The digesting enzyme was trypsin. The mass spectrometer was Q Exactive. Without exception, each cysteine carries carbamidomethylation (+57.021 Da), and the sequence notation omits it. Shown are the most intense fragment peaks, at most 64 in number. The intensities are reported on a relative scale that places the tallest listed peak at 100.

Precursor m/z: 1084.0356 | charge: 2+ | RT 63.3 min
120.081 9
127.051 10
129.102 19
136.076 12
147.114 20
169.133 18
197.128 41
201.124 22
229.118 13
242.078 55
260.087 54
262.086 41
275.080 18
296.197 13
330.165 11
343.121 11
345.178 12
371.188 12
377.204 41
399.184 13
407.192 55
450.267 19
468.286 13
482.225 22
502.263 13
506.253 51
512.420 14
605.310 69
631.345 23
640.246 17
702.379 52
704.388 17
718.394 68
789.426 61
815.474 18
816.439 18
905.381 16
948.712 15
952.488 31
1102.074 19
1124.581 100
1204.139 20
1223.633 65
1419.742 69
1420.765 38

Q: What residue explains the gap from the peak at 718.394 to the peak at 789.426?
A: The residue mass of alanine (A) is 71.037, which matches the gap of 71.032.

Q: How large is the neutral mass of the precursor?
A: Multiplying (m/z − 1.00728) by 2 gives a neutral mass of 2166.057 Da.

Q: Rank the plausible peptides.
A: GSDITCNPVVTAYAIVETEK [99%]

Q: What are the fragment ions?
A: 127.051: b2-H2O, 129.102: y1-H2O, 136.076: imm. Y, 147.114: y1, 169.133: int(PV-CO), 197.128: int(PV), 201.124: int(VT), 229.118: int(DI), 242.078: b3-H2O, 260.087: b3, 262.086: int(TC), 275.080: int(CN), 296.197: int(PVV), 330.165: int(DIT), 377.204: y3, 407.192: int(TAYA), 506.253: y4, 605.310: y5, 631.345: int(PVVTAY), 718.394: y6, 789.426: y7, 952.488: y8, 1124.581: y10, 1223.633: y11